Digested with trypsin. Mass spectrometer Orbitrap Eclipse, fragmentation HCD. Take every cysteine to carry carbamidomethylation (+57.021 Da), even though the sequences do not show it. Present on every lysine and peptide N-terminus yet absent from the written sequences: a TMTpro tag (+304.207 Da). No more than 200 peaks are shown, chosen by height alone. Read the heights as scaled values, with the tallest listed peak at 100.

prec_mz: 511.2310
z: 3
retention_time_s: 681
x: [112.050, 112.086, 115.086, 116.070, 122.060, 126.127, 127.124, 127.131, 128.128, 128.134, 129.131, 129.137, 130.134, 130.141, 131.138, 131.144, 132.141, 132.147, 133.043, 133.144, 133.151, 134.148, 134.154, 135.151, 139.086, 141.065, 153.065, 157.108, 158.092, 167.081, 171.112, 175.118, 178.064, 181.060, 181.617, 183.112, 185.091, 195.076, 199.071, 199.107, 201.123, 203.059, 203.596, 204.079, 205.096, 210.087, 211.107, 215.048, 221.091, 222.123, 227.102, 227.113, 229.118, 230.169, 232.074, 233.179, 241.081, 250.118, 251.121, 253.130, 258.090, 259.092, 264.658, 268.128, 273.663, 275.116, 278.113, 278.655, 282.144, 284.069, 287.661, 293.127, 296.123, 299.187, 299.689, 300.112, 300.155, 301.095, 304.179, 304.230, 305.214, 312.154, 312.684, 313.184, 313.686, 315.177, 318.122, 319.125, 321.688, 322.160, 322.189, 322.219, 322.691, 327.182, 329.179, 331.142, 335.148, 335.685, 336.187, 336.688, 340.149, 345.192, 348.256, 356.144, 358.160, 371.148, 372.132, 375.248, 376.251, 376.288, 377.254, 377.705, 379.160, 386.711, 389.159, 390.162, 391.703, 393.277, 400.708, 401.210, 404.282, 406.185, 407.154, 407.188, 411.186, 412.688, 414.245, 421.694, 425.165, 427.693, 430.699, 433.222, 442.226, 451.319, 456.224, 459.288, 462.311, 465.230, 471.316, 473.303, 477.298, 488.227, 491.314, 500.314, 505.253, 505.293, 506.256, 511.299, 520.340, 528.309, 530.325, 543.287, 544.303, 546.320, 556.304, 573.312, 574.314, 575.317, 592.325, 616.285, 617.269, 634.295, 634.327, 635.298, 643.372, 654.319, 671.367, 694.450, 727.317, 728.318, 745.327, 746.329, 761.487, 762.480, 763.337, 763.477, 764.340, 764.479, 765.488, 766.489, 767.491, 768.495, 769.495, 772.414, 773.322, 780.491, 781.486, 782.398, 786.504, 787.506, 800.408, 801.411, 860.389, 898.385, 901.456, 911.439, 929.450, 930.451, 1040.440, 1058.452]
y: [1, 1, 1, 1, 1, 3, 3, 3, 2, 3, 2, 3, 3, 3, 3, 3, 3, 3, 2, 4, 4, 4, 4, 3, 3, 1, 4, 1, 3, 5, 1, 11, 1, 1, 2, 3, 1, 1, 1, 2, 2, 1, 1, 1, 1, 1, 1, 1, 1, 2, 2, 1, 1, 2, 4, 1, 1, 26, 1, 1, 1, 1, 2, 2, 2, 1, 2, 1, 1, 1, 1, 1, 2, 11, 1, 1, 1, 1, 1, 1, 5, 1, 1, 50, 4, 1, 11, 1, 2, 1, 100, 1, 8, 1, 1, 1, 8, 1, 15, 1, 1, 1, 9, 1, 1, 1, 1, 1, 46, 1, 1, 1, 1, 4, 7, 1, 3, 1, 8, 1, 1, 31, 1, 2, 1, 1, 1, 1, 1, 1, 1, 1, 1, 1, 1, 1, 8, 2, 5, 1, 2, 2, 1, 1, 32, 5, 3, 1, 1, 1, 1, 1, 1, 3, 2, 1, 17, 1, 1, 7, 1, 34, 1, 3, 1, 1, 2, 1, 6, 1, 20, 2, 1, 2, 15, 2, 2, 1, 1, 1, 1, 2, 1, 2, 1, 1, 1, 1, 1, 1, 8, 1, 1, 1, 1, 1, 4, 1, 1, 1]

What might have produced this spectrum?
AES[Phospho]PEEVACR
Confidence in the match: confident, 99%
Close rivals: nothing close

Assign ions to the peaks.
mz,ion
112.09,immonium R-NH3
126.13,tag reporter
127.12,tag reporter
127.13,tag reporter
128.13,tag reporter
128.13,tag reporter
129.13,tag reporter
129.14,tag reporter
130.13,tag reporter
130.14,tag reporter
131.14,tag reporter
131.14,tag reporter
132.14,tag reporter
132.15,tag reporter
133.04,immonium C(cam)
133.14,tag reporter
133.15,tag reporter
134.15,tag reporter
134.15,tag reporter
135.15,tag reporter
157.11,y1-H2O
158.09,y1-NH3
171.11,internal-VA
175.12,y1
199.11,internal-PE-CO
201.12,internal-EV-CO
203.60,y3++
204.08,internal-AC-CO
211.11,internal-EV-H2O
227.10,internal-PE
229.12,internal-EV
232.07,internal-AC
241.08,internal-EE-H2O
253.13,y4++
259.09,internal-EE
282.14,internal-EVA-H2O
300.16,internal-EVA
305.21,whole tag
318.12,y2-NH3
319.13,y2-NH3 M+1
331.14,internal-VAC
335.15,y2
340.15,internal-EEV-H2O
348.26,a1
356.14,internal-PEE
358.16,internal-EEV
376.25,b1
377.25,b1 M+1
389.16,y3-NH3
390.16,y3-NH3 M+1
406.19,y3
407.19,y3 M+1
421.69,y7-H2O++
430.70,y7++
477.30,a2
488.23,y4-NH3
505.25,y4
505.29,b2
506.26,y4 M+1
574.31,b3-H3PO4
575.32,b3-H3PO4 M+1
616.29,y5-H2O
617.27,y5-NH3
634.30,y5
635.30,y5 M+1
671.37,b4-H3PO4
745.33,y6-H2O
746.33,y6-H2O M+1
763.34,y6
764.34,y6 M+1
800.41,b5-H3PO4
801.41,b5-H3PO4 M+1
860.39,y7
898.39,b5
929.45,b6-H3PO4
930.45,b6-H3PO4 M+1
1058.45,y9-H3PO4

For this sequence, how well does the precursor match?
Against the calculated m/z of 511.2309, the error is +0.1 ppm.

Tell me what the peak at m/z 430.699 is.
The annotation at m/z 430.699 is y7++, which stands for the last 7 residues (PEEVACR), charge 2+.

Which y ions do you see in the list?
y1, y2, y3, y4, y5, y6 and y7.